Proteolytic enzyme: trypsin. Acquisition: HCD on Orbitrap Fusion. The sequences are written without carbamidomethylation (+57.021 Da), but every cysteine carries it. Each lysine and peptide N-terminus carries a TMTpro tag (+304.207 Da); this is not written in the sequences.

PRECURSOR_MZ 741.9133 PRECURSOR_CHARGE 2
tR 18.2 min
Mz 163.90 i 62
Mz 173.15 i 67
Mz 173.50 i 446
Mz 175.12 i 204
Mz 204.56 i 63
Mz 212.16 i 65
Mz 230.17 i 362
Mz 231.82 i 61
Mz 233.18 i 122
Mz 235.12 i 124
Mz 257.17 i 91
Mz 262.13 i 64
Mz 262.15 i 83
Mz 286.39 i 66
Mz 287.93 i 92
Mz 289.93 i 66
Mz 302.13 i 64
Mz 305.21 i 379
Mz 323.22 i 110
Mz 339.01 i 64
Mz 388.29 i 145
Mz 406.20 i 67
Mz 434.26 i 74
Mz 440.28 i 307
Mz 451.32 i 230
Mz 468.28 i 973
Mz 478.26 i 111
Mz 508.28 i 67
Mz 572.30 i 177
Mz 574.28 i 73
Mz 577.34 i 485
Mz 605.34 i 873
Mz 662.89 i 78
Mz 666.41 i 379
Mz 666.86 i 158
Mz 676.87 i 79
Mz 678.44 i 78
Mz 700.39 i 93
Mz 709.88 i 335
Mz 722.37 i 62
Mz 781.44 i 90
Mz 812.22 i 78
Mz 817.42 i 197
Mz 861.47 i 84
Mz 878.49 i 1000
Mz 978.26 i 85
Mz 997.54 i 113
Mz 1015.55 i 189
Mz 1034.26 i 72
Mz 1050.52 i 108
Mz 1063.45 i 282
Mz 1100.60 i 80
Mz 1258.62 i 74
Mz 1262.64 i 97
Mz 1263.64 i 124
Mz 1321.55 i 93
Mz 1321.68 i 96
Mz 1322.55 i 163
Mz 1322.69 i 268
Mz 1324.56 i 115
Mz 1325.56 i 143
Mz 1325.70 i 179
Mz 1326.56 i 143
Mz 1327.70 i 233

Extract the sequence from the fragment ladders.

With m/z 741.9133 and charge 2+, the precursor has a neutral mass of 1481.812 Da.

Here is the y series, read from the C-terminus and starting from water plus a proton (19.018):
y1 451.32: +432.30 = K(+304.21)
y3 666.41: +215.09 = a gap that could be N + T, or Q + S
y4 781.44: +115.03 = D
y5 878.49: +97.05 = P
y6 1015.55: +137.06 = H
MH+ minus the last y ion: 467.27 = Y with the terminal +304.21

b ions: N-terminus first, starting mass one proton (1.007):
b1 468.28: +467.27 = Y with the terminal +304.21
b2 605.34: +137.06 = H
b4 817.42: +212.08 = a gap that could be D + P
Subtract the last b ion from the whole peptide (MH+, less water): 647.39 = a gap of unknown composition

Partial sequence: YHPD<215.09>K.

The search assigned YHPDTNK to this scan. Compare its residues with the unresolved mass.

- TN: calculated 215.091, observed 215.09
Peptide mass: 1481.812 Da (calculated).

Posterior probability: 90%
Explained peaks: 451.32 (y1); 666.41 (y3); 781.44 (y4); 878.49 (y5); 1015.55 (y6); 508.28 (y6++); 468.28 (b1); 605.34 (b2); 817.42 (b4); 861.47 (y5-NH3); 997.54 (y6-H2O); 440.28 (a1); 577.34 (a2); 235.12 (HP internal); 305.21 (tag ion)